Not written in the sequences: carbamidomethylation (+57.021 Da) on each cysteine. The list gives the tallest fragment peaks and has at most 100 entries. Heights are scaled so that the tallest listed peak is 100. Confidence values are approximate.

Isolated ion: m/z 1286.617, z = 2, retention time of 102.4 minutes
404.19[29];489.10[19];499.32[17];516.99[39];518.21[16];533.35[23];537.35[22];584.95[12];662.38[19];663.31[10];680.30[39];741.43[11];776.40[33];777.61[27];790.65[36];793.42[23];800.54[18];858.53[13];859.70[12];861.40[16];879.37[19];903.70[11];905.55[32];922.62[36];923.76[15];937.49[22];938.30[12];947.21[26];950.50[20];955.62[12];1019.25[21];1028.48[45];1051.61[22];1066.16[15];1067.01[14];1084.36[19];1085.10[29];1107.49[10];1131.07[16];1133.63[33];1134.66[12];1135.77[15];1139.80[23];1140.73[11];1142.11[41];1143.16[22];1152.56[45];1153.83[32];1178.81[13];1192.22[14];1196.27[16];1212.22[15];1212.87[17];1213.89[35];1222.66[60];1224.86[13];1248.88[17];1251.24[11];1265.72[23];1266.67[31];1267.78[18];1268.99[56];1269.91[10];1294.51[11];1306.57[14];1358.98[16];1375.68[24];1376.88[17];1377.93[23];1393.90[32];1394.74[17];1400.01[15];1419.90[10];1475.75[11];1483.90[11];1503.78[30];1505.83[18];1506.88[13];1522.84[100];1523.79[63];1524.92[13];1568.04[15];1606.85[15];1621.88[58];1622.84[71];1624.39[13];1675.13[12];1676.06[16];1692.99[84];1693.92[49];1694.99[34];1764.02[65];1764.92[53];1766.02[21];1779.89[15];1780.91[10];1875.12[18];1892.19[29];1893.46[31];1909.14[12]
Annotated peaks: y4 (537.35), y6 (793.42), y7 (922.62), y8 (1051.61), y9 (1152.56), y10 (1265.72), y11 (1393.90), y12 (1522.84), y13 (1621.88), y14 (1692.99), y15 (1764.02), y16 (1892.19), y17++ (1028.48), y19++ (1142.11), b15 (1779.89), b20++ (1213.89), y7-NH3 (905.55), y12-NH3 (1505.83), b13-H2O (1503.78), y7 iso1 (923.76), y11 iso1 (1394.74), y12-NH3 iso1 (1506.88), y12 iso1 (1523.79), y14 iso1 (1693.92), y15 iso1 (1764.92), b15 iso1 (1780.91)
Hits:
1. (carb)-MDDIYKAAVEQLTEEQKNEFK	0.75

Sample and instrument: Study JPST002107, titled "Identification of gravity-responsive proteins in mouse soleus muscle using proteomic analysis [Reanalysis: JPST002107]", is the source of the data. Biological source: Mus musculus. Cleavage enzyme: trypsin. Mass spectrometer: LTQ Orbitrap Elite. Fragmentation method: CID. Fragment tolerance: 0.5 m/z.